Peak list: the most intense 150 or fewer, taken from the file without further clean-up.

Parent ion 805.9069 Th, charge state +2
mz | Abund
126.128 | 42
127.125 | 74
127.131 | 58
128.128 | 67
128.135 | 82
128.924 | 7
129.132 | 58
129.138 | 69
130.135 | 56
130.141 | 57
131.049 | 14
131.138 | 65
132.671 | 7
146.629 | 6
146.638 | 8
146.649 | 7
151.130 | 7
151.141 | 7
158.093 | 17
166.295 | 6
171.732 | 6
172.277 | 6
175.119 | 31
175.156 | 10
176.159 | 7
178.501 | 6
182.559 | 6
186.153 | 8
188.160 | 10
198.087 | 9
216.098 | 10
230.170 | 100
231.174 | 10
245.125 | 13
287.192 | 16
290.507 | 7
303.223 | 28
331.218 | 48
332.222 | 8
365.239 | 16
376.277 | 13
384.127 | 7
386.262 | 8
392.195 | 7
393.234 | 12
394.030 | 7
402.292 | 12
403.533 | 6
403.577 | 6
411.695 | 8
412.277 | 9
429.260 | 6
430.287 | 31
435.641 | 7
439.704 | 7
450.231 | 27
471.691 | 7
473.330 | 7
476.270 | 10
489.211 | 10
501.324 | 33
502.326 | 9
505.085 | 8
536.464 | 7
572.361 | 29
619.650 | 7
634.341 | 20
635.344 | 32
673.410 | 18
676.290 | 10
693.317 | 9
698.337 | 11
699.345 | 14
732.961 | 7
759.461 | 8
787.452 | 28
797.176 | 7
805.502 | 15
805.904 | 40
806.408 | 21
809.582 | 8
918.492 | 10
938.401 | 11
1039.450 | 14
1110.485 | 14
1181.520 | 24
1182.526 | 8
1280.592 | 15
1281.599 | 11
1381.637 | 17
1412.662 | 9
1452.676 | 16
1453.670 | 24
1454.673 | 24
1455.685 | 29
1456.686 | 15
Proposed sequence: (tmt)-TVAATNMNETSSR
Chance of being right: 0.99
Mods: a TMT 6/10/11-plex tag on the N-terminus | Chemical formula: C61[13C]4H112N19[15N]O25S | Explained intensity: 70% | Cleavages seen: 9 of 12 | Observed mass: 1609.799 Da | Stretches of unproven order: N8-E9, T10-S12
Peak annotations: 126.128 = reporter, 127.125 = reporter, 127.131 = reporter, 128.128 = reporter, 128.135 = reporter, 129.132 = reporter, 129.138 = reporter, 130.135 = reporter, 130.141 = reporter, 131.138 = reporter, 158.093 = y1-NH3, 175.119 = y1, 198.087 = internal TN-H2O, 216.098 = internal TN, 230.170 = intact tag, 231.174 = intact tag 13C, 245.125 = y2-NH3, 303.223 = a1, 331.218 = b1, 332.222 = b1 13C, 402.292 = a2, 412.277 = b2-H2O, 430.287 = b2, 450.231 = y4, 473.330 = a3, 501.324 = b3, 502.326 = b3 13C, 572.361 = b4, 673.410 = b5, 676.290 = y6-NH3, 693.317 = y6, 759.461 = a6, 787.452 = b6, 805.904 = parent^2, 806.408 = parent^2 13C, 918.492 = b7, 938.401 = y8, 1039.450 = y9, 1110.485 = y10, 1181.520 = y11, 1182.526 = y11 13C, 1280.592 = y12, 1281.599 = y12 13C

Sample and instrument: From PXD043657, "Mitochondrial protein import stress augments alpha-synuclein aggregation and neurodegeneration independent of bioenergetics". The analysed material came from Mus musculus. Experimental condition: material: spinal cord, Triton X-100 insoluble fraction; extract: 0.5% Triton X-100 insoluble fraction. The proteins had been digested by trypsin. Spectra were acquired on Orbitrap Fusion Lumos.